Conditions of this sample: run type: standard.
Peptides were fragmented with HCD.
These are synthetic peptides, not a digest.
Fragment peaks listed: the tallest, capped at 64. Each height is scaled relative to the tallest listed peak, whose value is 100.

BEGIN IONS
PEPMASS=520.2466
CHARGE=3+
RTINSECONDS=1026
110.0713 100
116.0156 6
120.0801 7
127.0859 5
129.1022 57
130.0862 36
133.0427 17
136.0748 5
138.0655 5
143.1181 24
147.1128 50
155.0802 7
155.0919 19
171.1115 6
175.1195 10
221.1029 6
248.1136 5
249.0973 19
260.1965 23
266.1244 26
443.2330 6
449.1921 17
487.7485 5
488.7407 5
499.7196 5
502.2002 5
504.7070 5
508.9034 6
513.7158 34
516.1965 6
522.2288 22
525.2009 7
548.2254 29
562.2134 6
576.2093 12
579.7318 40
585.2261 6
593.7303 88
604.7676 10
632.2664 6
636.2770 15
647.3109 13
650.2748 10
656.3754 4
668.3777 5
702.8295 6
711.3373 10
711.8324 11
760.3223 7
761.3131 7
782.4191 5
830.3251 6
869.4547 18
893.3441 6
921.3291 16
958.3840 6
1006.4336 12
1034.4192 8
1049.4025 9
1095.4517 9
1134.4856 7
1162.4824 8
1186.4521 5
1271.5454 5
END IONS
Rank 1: HQGTSRDDEC(cam)IIK
Confidence in the match: high, 99%
Calculated mass: 1557.7206 Da
Bonds covered: 7 of 12
Precursor neutral mass: 1557.718 Da
Annotated peaks: 110.07 -> imm. H | 129.10 -> y1-H2O+ | 130.09 -> y1-NH3+ | 133.04 -> imm. C(cam) | 147.11 -> y1+ | 248.11 -> b2-H2O+ | 249.10 -> b2-NH3+ | 260.20 -> y2+ | 266.12 -> b2+ | 449.19 -> b8++ | 504.71 -> b9-H2O++ | 513.72 -> b9++ | 593.73 -> b10++ | 647.31 -> y11++ | 650.27 -> b11++ | 702.83 -> y12-NH3++ | 711.34 -> y12++ | 711.83 -> y12++ M+1 | 1186.45 -> b10+